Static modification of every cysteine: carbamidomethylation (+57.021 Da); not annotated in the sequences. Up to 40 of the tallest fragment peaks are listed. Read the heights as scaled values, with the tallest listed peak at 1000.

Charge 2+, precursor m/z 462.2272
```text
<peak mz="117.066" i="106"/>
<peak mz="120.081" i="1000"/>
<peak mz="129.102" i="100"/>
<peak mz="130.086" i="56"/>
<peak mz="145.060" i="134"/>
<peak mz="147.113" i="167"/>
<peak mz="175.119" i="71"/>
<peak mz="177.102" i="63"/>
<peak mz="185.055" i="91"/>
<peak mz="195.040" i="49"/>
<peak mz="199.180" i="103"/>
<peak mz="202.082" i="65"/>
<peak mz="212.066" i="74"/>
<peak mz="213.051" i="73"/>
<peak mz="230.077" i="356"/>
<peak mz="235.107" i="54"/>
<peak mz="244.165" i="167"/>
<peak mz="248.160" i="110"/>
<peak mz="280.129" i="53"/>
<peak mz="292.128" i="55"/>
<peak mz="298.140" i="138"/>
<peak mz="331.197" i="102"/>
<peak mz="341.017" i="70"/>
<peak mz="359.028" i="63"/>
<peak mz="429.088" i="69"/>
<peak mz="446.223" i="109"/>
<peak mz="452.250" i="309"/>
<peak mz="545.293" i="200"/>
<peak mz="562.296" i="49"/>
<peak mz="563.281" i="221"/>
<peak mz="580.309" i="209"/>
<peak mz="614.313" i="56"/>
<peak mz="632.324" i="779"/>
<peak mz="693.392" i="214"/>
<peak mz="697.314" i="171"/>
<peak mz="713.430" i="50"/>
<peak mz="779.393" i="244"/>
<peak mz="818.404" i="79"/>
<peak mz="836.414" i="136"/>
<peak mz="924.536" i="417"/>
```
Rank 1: SGFSVDSPK [99%]
Monoisotopic mass: 922.4396 Da
Bond coverage: 8 of 8
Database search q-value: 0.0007
Precursor neutral mass: 922.440 Da
Residues whose order the peaks leave open: none
Peak labels:
m/z 117.066: a2
m/z 120.081: imm F
m/z 129.102: y1-H2O
m/z 130.086: y1-NH3
m/z 145.060: b2
m/z 147.113: y1
m/z 235.107: internal-FS
m/z 244.165: y2
m/z 292.128: b3
m/z 331.197: y3
m/z 446.223: y4
m/z 545.293: y5
m/z 614.313: y6-H2O
m/z 632.324: y6
m/z 779.393: y7
m/z 818.404: y8-H2O
m/z 836.414: y8

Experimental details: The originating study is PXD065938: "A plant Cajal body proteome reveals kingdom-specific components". The origin of the sample is Nicotiana benthamiana. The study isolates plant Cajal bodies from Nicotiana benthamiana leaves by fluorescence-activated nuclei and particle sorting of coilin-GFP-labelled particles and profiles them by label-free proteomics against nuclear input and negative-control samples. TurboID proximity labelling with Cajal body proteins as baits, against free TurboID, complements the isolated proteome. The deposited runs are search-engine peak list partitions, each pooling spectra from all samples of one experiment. Conditions of this sample: material: leaf nuclear fractions and isolated Cajal bodies; extract: fluorescence-activated sorted nuclei and particles, crosslink reversed; method: label-free, Orbitrap Exploris 480, top20 HCD; pooled peak list. Cleaved with trypsin. Where isotope peaks gave a fragment's charge, it was converted to its singly charged m/z.